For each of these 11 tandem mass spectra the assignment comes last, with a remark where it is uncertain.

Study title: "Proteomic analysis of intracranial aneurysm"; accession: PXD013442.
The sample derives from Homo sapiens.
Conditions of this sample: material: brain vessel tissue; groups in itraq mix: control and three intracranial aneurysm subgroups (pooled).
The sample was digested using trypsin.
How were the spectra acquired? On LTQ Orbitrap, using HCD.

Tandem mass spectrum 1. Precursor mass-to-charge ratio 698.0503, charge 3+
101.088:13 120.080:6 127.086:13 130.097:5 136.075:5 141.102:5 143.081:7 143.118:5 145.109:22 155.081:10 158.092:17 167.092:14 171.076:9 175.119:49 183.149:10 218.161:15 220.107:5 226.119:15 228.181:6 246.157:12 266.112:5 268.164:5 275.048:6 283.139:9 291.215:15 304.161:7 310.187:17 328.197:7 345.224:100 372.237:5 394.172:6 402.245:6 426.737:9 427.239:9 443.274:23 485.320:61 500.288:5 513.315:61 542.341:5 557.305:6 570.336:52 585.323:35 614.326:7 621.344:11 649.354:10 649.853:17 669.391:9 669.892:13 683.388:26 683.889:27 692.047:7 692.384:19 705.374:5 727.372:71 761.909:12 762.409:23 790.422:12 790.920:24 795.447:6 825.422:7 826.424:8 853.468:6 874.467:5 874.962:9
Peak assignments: y1 (175.119) | y3 (345.224) | y5 (557.305) | y6 (614.326) | y7 (727.372) | y8++ (500.288) | y10++ (585.323) | y12++ (649.354) | y14++ (761.909) | y15++ (790.422) | b1 (246.157) | b4 (513.315) | b5 (570.336) | b7 (795.447) | b12++ (683.388) | b16++ (874.467) | y1-NH3 (158.092) | y3-NH3 (328.197) | a1 (218.161) | a3 (372.237) | a4 (485.320) | a5 (542.341) | p-H2O+++ (692.047) | int GP-CO (127.086) | int P[Oxidation]G-CO (143.081) | int GP (155.081) | int P[Oxidation]G (171.076) | int PQ (226.119) | int GPI (268.164) | int GPQ (283.139) | int P[Oxidation]GK[iTRAQ4plex] (443.274) | whole tag (145.109) | b12++ 13C (683.889) | b16++ 13C (874.962)
ID: [iTRAQ4plex]-TGPIGPQGAP[Oxidation]GK[iTRAQ4plex]P[Oxidation]GPDGLR, probability 0.75; alternatively something else, probability 0.25

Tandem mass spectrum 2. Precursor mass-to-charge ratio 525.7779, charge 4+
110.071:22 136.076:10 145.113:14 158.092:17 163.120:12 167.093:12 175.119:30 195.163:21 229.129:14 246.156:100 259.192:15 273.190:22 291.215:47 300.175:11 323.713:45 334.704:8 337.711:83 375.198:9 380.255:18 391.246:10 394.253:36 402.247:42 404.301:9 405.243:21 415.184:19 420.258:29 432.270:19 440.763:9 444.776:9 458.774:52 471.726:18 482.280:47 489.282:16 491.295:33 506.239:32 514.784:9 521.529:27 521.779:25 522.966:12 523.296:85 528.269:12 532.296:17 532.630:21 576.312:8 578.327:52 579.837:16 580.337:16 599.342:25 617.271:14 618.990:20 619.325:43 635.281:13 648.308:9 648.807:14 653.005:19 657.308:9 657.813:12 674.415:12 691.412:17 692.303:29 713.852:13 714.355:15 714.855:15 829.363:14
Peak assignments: y1 (175.119) | y2 (246.156) | y3 (375.198) | y4 (506.239) | y5 (635.281) | y6 (829.363) | y6++ (415.184) | y7++ (471.726) | y8++ (528.269) | y10++ (657.308) | y11++ (713.852) | b2++ (273.190) | b3 (674.415) | b3++ (337.711) | b4++ (394.253) | b5++ (458.774) | b6++ (523.296) | b7++ (579.837) | b9+++ (489.282) | b10+++ (532.296) | b12+++ (618.990) | y1-NH3 (158.092) | y2-NH3 (229.129) | y5-H2O (617.271) | y10-H2O++ (648.308) | y10-NH3++ (648.807) | b6-NH3++ (514.784) | p-NH3++++ (521.529) | H immonium (110.071) | p-NH3++++ 13C (521.779) | b10+++ 13C (532.630) | b7++ 13C (580.337) | b12+++ 13C (619.325) | y10++ 13C (657.813) | y11++ 13C (714.355) | y11++ 13C2 (714.855)
ID: [iTRAQ4plex]-K[iTRAQ4plex]QELEEILH[Carbamidomethyl]EMEAR, probability 0.65; alternatively [iTRAQ4plex]-K[iTRAQ4plex]QELEEILHE[Carbamidomethyl]MEAR, probability 0.05; alternatively something else, probability 0.30
Too few site-determining ions to place the modification firmly.

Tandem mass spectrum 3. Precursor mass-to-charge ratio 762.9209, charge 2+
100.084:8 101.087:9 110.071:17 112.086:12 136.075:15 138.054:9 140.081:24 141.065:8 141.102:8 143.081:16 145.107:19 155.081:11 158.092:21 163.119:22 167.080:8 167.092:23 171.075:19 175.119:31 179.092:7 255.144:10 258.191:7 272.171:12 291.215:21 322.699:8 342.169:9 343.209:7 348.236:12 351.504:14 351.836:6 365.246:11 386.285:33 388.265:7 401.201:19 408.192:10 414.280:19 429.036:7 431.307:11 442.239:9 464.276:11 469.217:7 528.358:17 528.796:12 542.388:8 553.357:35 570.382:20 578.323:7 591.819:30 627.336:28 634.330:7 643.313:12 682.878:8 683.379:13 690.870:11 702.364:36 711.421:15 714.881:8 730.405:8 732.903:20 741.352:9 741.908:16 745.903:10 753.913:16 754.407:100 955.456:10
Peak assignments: y1 (175.119) | y2 (272.171) | y3 (343.209) | y6 (643.313) | y9 (955.456) | y12++ (634.330) | b1 (258.191) | b3 (414.280) | b4 (570.382) | b10++ (591.819) | b11++ (627.336) | y1-NH3 (158.092) | y2-NH3 (255.144) | b4-NH3 (553.357) | a3 (386.285) | a4 (542.388) | p-H2O++ (753.913) | p-NH3++ (754.407) | R-NH3 immonium (112.086)
ID: [iTRAQ4plex]-LGVRPSQGGE[Carbamidomethyl]APR, probability 0.70; alternatively something else, probability 0.30

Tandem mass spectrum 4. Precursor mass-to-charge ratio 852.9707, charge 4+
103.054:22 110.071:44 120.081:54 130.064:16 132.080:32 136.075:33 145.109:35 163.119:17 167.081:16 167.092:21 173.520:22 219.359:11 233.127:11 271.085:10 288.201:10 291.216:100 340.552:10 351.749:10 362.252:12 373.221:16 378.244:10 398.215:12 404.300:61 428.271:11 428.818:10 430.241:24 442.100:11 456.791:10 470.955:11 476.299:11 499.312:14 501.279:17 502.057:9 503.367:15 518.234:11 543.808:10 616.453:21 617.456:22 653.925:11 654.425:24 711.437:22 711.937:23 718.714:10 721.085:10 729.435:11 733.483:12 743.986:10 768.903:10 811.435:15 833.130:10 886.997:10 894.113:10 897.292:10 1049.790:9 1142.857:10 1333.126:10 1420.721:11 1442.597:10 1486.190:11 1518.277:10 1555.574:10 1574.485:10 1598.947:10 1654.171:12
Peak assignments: y1 (291.216) | y2 (404.300) | y3 (503.367) | y4 (616.453) | y9++ (653.925) | y10++ (711.437) | b2 (373.221) | b3 (430.241) | F immonium (120.081) | Y immonium (136.075) | whole tag (145.109) | y4 13C (617.456) | y9++ 13C (654.425) | y10++ 13C (711.937)
ID: [iTRAQ4plex]-IDGNLVVRPYTPISSDDDK[iTRAQ4plex]GFVDLVIK[iTRAQ4plex] isolated at M+1, probability 0.45; alternatively [iTRAQ4plex]-IDGN[Deamidated]LVVRPYTPISSDDDK[iTRAQ4plex]GFVDLVIK[iTRAQ4plex], probability 0.40
The 1 Da shift has two readings: isotope or deamidation.

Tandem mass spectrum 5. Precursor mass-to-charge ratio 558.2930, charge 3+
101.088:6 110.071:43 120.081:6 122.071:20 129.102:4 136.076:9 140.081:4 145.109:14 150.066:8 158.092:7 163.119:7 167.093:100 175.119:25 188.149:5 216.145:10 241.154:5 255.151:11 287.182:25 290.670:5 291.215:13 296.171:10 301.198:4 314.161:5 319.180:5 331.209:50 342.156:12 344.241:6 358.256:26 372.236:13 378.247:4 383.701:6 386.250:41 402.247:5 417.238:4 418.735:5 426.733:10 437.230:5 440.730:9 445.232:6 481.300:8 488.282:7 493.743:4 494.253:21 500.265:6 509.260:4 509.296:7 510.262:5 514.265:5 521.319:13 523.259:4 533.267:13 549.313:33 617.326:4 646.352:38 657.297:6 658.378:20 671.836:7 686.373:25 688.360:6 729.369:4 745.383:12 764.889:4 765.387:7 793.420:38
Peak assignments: y1 (175.119) | y3 (331.209) | y5 (533.267) | y6 (646.352) | y7 (793.420) | y8++ (494.253) | y12++ (729.369) | b1 (216.145) | b2 (287.182) | b3 (386.250) | b4 (549.313) | b5 (686.373) | b6++ (440.730) | b7++ (514.265) | b10++ (671.836) | y1-NH3 (158.092) | a1 (188.149) | a3 (358.256) | a4 (521.319) | a5 (658.378) | int H[Carbamidomethyl]F-CO (314.161) | int H[Carbamidomethyl]F (342.156) | H immonium (110.071) | F immonium (120.081) | Y immonium (136.076) | whole tag (145.109)
ID: [iTRAQ4plex]-AAVYHH[Carbamidomethyl]FISDGVR, probability 0.90

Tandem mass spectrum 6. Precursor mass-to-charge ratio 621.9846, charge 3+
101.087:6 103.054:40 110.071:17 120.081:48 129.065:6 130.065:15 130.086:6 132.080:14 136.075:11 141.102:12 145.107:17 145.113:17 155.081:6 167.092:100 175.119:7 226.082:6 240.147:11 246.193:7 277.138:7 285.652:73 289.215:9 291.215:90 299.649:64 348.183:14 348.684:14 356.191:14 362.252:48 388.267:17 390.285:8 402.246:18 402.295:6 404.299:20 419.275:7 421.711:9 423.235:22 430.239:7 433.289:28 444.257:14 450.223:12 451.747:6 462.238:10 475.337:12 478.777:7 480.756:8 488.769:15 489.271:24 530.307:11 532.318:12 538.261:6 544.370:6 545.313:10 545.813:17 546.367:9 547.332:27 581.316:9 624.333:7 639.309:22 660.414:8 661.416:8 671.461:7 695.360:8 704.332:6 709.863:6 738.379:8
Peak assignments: y1 (175.119) | y3 (423.235) | y4 (538.261) | y5 (639.309) | y6 (738.379) | b3++ (299.649) | b4++ (356.191) | b5++ (421.711) | b6++ (450.223) | H immonium (110.071) | F immonium (120.081)
ID: [iTRAQ4plex]-VC[Carbamidomethyl]H[Carbamidomethyl]LMGINVTDFTR, probability 0.75; alternatively something else, probability 0.25

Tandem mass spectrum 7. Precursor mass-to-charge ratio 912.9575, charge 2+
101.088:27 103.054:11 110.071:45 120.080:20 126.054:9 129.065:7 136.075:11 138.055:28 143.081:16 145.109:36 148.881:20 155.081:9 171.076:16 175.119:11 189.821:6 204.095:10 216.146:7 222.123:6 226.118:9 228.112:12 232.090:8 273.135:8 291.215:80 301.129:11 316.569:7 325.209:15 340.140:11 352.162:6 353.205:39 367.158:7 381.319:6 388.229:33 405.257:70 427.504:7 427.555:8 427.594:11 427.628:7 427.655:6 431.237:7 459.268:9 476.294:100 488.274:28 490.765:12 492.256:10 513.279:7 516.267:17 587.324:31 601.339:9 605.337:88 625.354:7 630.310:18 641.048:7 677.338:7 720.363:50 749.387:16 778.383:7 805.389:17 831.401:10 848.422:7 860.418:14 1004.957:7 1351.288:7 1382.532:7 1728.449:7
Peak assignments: y1 (291.215) | y2 (405.257) | y3 (476.294) | y4 (605.337) | y5 (720.363) | y6 (848.422) | y13++ (805.389) | b1 (216.146) | b2 (353.205) | b3 (516.267) | b5 (630.310) | y2-NH3 (388.229) | y3-NH3 (459.268) | y4-H2O (587.324) | y6-NH3 (831.401) | b7-H2O (860.418) | a2 (325.209) | a3 (488.274) | int HY-CO (273.135) | int HY (301.129) | H immonium (110.071) | F immonium (120.080) | Y immonium (136.075) | whole tag (145.109)
ID: [iTRAQ4plex]-AHYGGFTVQN[Deamidated]EANK[iTRAQ4plex], probability 0.99

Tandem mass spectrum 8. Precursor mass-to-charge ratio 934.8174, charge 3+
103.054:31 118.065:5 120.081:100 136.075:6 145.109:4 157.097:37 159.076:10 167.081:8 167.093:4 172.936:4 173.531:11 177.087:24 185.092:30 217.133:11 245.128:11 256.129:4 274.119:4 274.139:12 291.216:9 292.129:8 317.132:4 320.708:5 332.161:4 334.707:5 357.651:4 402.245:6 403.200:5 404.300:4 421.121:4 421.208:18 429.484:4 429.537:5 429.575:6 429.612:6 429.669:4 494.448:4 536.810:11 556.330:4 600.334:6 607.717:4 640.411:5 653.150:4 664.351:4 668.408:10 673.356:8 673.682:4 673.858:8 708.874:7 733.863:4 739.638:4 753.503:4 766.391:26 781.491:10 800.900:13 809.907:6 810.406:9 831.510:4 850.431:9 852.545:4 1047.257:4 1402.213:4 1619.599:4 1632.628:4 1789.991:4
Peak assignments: y2 (177.087) | y3 (274.139) | y4 (421.208) | b3 (668.408) | b3++ (334.707) | b4 (781.491) | b6++ (536.810) | b9++ (673.356) | b10++ (708.874) | b11++ (766.391) | b12++ (809.907) | y2-H2O (159.076) | y3-H2O (256.129) | y4-H2O (403.200) | b9-H2O++ (664.351) | b12-H2O++ (800.900) | b13-H2O++ (850.431) | a3 (640.411) | int PS-CO (157.097) | int PS-H2O (167.081) | int PS (185.092) | int FP-CO (217.133) | int FP (245.128) | int YQ (292.129) | int FPS (332.161) | F immonium (120.081) | Y immonium (136.075) | whole tag (145.109) | b9++ 13C (673.858) | b12++ 13C (810.406)
ID: [iTRAQ4plex]-K[iTRAQ4plex]GH[Carbamidomethyl]IYQGSEADSVFSGFLIFPSA, probability 0.40; alternatively something else, probability 0.60

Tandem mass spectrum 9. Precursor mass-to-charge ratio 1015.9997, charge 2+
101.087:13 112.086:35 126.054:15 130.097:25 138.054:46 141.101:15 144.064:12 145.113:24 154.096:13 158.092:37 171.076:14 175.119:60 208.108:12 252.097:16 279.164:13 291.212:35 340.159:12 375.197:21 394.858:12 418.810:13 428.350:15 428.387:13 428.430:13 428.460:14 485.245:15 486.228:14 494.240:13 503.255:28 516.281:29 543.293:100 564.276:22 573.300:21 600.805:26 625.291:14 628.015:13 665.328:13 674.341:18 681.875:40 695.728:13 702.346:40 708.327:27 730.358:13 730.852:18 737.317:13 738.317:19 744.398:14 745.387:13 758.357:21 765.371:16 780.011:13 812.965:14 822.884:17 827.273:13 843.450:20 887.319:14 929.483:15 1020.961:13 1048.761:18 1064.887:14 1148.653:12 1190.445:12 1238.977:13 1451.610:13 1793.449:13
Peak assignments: y1 (175.119) | y3 (375.197) | y4 (503.255) | y6 (744.398) | y8 (929.483) | y9++ (543.293) | y10++ (600.805) | y11++ (665.328) | y12++ (758.357) | y13++ (822.884) | b3 (516.281) | b4 (702.346) | b10++ (708.327) | y1-NH3 (158.092) | y4-H2O (485.245) | y4-NH3 (486.228) | R-NH3 immonium (112.086)
ID: [iTRAQ4plex]-LEEE[Carbamidomethyl]EDRGQQLQAER, probability 0.35; alternatively [iTRAQ4plex]-LEE[Carbamidomethyl]EEDRGQQLQAER, probability 0.25; alternatively [iTRAQ4plex]-LE[Carbamidomethyl]EEEDRGQQLQAER, probability 0.15; alternatively something else, probability 0.25
Too few site-determining ions to place the modification firmly.

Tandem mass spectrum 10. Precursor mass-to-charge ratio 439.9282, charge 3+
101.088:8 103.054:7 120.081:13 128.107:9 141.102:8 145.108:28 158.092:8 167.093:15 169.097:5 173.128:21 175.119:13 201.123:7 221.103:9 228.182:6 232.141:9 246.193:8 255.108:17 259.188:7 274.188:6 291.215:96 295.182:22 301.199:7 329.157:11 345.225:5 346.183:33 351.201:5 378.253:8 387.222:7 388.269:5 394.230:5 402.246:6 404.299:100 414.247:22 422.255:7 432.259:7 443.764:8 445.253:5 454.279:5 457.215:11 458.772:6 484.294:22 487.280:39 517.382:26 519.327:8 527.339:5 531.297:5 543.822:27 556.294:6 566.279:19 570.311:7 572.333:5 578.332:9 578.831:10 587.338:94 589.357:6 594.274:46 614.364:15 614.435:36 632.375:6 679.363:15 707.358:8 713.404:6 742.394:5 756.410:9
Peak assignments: y1 (175.119) | y4 (346.183) | y6 (587.338) | y8++ (387.222) | y9++ (443.764) | y10++ (487.280) | b1 (232.141) | b2 (345.225) | b3 (432.259) | b5 (632.375) | b10++ (543.822) | b11++ (572.333) | y1-NH3 (158.092) | y4-NH3 (329.157) | y6-NH3 (570.311) | y8-NH3 (756.410) | b3-H2O (414.247) | b5-H2O (614.364) | whole tag (145.108)
ID: [iTRAQ4plex]-SISISVAR[Methyl]GGGR, probability 0.85; alternatively something else, probability 0.15

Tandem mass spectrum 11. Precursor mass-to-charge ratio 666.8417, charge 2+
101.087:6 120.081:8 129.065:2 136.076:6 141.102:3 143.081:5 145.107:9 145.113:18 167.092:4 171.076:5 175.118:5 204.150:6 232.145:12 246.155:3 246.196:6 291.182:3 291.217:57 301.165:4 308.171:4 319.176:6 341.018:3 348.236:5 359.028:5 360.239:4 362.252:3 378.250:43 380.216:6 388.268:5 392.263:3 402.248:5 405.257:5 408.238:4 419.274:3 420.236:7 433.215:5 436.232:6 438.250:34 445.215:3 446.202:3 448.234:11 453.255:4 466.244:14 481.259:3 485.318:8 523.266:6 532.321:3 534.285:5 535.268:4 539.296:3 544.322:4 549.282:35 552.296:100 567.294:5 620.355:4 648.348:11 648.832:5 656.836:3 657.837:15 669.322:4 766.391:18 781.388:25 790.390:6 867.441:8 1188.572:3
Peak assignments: y1 (291.217) | y2 (378.250) | y3 (552.296) | y5 (766.391) | y6 (867.441) | b1 (232.145) | b2 (319.176) | b3 (466.244) | b4 (567.294) | b6 (781.388) | y2-H2O (360.239) | y3-H2O (534.285) | y3-NH3 (535.268) | b2-H2O (301.165) | b3-H2O (448.234) | b4-H2O (549.282) | b5-H2O (648.348) | a1 (204.150) | a2 (291.182) | a3 (438.250) | a4 (539.296) | p-H2O++ (657.837) | F immonium (120.081)
ID: [iTRAQ4plex]-SSFTVDC[Propionamide]SK[iTRAQ4plex], probability 0.90